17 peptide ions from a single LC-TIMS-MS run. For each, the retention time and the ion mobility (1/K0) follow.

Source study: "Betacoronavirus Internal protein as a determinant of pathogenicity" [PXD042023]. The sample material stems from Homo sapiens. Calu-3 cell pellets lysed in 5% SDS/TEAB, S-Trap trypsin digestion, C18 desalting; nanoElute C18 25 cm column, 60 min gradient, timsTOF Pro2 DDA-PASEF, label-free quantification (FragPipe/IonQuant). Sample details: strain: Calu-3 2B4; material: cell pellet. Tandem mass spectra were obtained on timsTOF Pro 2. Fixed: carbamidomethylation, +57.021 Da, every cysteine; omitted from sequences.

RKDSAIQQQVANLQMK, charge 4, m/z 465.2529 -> 1/K0 0.787, RT 23.6 min
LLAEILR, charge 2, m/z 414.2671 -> 1/K0 0.797, RT 35.9 min
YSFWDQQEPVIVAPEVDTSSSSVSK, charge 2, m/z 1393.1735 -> 1/K0 1.402, RT 47.1 min
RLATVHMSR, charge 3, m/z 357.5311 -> 1/K0 0.742, RT 9.0 min
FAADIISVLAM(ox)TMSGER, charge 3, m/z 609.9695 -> 1/K0 0.892, RT 55.8 min
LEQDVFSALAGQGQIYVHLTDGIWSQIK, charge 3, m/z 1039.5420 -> 1/K0 1.116, RT 55.3 min
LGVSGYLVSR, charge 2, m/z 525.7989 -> 1/K0 0.882, RT 32.5 min
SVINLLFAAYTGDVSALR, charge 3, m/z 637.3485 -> 1/K0 0.965, RT 56.0 min
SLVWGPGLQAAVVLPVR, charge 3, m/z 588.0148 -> 1/K0 0.867, RT 50.7 min
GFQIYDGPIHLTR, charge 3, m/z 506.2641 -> 1/K0 0.831, RT 38.8 min
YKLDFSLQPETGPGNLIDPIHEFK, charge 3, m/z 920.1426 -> 1/K0 1.030, RT 47.0 min
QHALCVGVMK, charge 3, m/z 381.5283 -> 1/K0 0.743, RT 18.7 min
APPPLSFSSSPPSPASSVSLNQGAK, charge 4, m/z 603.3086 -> 1/K0 0.840, RT 39.3 min
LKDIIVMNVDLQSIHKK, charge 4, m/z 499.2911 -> 1/K0 0.796, RT 34.9 min
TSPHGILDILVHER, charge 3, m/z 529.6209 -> 1/K0 0.832, RT 39.1 min
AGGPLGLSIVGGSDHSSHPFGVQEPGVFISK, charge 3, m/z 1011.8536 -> 1/K0 1.182, RT 44.1 min
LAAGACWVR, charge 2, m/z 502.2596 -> 1/K0 0.841, RT 25.6 min